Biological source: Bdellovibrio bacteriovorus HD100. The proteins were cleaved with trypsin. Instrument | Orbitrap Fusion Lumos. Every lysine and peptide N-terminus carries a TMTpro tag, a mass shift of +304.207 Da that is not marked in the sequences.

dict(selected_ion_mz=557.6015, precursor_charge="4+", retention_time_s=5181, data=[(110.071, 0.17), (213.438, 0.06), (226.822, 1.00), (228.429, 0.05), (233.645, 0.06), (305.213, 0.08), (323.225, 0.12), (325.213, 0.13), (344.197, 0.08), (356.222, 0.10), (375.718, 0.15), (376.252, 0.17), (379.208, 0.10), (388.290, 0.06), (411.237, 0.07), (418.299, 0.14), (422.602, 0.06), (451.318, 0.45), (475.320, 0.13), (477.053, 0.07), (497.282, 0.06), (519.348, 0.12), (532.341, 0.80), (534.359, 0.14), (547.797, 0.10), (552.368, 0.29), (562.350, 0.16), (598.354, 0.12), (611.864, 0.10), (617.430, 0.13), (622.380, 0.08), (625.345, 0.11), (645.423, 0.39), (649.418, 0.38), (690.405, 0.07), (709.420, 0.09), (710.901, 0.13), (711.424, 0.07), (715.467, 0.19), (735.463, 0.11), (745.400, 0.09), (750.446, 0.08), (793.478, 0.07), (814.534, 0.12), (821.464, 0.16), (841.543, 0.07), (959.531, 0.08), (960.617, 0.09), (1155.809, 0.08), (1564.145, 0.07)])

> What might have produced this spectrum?
AVGIPVFVLHGAIPTK, probability 0.99

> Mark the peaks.
110.07 (imm. H), 305.21 (cleaved tag), 325.21 (y3^2), 344.20 (internal PVF), 376.25 (b1), 379.21 (internal LHGA), 451.32 (y1), 475.32 (b2), 497.28 (internal FVLH), 532.34 (b3), 534.36 (y2-18), 552.37 (y2), 617.43 (a4), 645.42 (b4), 649.42 (y3), 841.54 (b6)

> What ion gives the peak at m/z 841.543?
m/z 841.543 is labelled b6, which refers to the first 6 residues (AVGIPV), charge 1+.

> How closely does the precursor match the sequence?
Using the theoretical m/z of 557.6010, one obtains an error of +0.9 ppm.

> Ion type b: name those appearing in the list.
b1, b2, b3, b4 and b6.

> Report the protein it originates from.
Putative helicase/SNF2 family domain protein (Bd1666, Q6MMG5), residues 1192 to 1207.